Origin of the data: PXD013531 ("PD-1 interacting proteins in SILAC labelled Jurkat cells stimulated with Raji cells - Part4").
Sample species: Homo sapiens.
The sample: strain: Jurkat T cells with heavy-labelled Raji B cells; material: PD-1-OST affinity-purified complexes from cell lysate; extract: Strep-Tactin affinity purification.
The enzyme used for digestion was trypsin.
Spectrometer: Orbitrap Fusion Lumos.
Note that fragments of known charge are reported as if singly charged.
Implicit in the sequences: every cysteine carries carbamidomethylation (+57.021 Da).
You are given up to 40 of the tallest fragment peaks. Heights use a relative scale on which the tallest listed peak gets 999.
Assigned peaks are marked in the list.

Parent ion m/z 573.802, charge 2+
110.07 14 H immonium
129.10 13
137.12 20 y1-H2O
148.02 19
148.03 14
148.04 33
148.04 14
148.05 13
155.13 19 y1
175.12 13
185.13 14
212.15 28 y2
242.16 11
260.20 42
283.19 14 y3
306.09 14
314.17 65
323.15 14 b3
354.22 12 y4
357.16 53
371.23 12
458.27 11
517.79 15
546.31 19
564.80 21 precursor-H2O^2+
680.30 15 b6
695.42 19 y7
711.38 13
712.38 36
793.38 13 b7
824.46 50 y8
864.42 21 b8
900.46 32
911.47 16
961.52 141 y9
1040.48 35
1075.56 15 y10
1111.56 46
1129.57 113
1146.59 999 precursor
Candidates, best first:
- ANHEEVLAAGK[Label:13C(6)15N(2)] (99%)
Monoisotopic mass: 1145.5920 Da | Intensity explained: 68% | Bond coverage: 9 of 10